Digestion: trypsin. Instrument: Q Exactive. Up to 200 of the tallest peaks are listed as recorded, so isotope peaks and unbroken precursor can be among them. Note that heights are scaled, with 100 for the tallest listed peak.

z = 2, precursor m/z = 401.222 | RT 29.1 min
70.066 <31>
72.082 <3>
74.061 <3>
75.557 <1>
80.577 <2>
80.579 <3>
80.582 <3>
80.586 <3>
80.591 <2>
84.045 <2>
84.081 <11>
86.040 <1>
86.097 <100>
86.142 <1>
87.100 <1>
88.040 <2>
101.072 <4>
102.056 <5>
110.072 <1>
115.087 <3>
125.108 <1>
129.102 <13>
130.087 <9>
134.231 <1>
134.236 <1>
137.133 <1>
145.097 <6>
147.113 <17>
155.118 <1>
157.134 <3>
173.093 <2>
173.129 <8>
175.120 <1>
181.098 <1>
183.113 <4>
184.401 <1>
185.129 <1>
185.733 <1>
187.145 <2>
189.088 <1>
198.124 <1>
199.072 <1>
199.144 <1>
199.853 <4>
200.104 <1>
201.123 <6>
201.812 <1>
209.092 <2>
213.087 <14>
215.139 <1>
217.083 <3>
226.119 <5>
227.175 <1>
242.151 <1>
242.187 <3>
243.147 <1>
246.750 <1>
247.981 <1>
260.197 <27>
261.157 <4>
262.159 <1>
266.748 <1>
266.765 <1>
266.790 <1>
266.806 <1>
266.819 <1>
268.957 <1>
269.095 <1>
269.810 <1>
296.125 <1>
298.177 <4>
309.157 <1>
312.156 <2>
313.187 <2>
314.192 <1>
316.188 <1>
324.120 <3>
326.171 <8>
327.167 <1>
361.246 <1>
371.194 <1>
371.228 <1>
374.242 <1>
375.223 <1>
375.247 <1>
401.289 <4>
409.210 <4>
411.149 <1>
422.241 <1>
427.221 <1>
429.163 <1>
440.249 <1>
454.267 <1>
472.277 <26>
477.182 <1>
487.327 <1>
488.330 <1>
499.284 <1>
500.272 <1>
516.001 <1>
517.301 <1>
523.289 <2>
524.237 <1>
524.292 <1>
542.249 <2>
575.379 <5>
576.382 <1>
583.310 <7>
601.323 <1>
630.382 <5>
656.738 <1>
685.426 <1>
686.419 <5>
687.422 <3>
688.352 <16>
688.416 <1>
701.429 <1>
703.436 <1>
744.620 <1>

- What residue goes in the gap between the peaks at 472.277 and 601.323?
  Gap: 129.046 | Match: glutamate (E) | Residue mass: 129.043

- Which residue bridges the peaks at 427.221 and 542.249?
  Observed difference: 115.028. Matching residue: aspartate (D). Residue mass: 115.027.

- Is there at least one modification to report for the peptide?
  Modifications to report: none.

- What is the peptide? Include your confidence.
  LSEPDIK
Confidence: 99%
Other contenders: -

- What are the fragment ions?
  70.066: imm. P
84.045: imm. E-H2O
84.081: imm. K-NH3
86.097: imm. L/I
87.100: imm. L/I M+1
88.040: imm. D
102.056: imm. E
129.102: y(1)-H2O
130.087: y(1)-NH3
147.113: y(1)
173.129: a(2)
183.113: b(2)-H2O
189.088: int SE-CO
199.072: int SE-H2O
201.123: b(2)
213.087: int PD
217.083: int SE
242.187: y(2)-H2O
260.197: y(2)
312.156: b(3)-H2O
326.171: int PDI
375.223: y(3)
409.210: b(4)-H2O
427.221: b(4)
429.163: int SEPD
454.267: y(4)-H2O
472.277: y(4)
524.237: b(5)-H2O
542.249: b(5)
583.310: y(5)-H2O
601.323: y(5)
688.352: y(6)
Apparently also in the isolation window: IAQILNK (2+, m/z 400.26): b(2) 185.129, y(2) 261.157, b(3) 313.187, y(3) 374.242, y(4) 487.327, y(6) 686.419